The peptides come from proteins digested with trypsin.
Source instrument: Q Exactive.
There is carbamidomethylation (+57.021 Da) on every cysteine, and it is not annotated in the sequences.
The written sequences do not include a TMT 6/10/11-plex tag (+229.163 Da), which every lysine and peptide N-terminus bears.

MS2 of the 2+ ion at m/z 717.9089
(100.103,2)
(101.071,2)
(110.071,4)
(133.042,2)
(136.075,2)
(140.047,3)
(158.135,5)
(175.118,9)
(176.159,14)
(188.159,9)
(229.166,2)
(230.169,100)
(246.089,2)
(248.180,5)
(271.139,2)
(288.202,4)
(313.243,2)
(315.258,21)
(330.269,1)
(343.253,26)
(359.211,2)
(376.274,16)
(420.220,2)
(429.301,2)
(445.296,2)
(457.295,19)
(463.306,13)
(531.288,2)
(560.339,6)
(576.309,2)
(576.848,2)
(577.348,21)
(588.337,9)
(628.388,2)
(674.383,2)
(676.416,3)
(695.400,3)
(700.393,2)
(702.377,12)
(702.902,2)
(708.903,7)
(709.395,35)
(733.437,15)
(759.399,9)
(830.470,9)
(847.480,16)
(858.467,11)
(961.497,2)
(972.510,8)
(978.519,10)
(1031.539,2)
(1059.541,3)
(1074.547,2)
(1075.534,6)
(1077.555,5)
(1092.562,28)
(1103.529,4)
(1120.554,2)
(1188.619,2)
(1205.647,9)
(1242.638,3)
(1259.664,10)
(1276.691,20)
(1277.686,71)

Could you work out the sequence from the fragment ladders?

With a charge of 2+, the precursor at m/z 717.9089 amounts to 1433.803 Da as a neutral molecule.

Starting from water plus a proton (19.018), the y series reads from the C-terminus:
y1 376.274: +357.256 = K(+229.16)
y2 463.306: +87.032 = S
y3 577.348: +114.042 = N
y4 676.416: +99.068 = V
y5 733.437: +57.021 = G
y6 847.480: +114.043 = N
y7 978.519: +131.039 = M
y8 1092.562: +114.043 = N
Subtracting the last y ion from MH+: 342.25 = L/I with the terminal +229.16

b ladder, read from the N-terminal end, beginning with a proton (1.007):
b1 343.253: +342.246 = L/I with the terminal +229.16
b2 457.295: +114.042 = N
b3 588.337: +131.042 = M
b4 702.377: +114.040 = N
b5 759.399: +57.022 = G
b6 858.467: +99.068 = V
b7 972.510: +114.043 = N
b8 1059.541: +87.031 = S
Final b -> MH+ less water: 357.26 = K(+229.16)

The peptide in the match is INMNGVNSK, at 1433.807 Da by calculation. Note that the steps do not separate L from I.

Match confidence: firm, 99%
Peaks accounted for: 230.169 -> intact tag | 246.089 -> internal NM | 271.139 -> internal NGV | 315.258 -> a1 | 343.253 -> b1 | 376.274 -> y1 | 429.301 -> a2 | 445.296 -> y2-H2O | 457.295 -> b2 | 463.306 -> y2 | 560.339 -> a3 | 577.348 -> y3 | 588.337 -> b3 | 674.383 -> a4 | 676.416 -> y4 | 702.377 -> b4 | 708.903 -> prec-H2O²⁺ | 709.395 -> prec-NH3²⁺ | 733.437 -> y5 | 759.399 -> b5 | 830.470 -> a6 | 847.480 -> y6 | 858.467 -> b6 | 961.497 -> y7-NH3 | 972.510 -> b7 | 978.519 -> y7 | 1031.539 -> a8 | 1059.541 -> b8 | 1074.547 -> y8-H2O | 1075.534 -> y8-NH3 | 1092.562 -> y8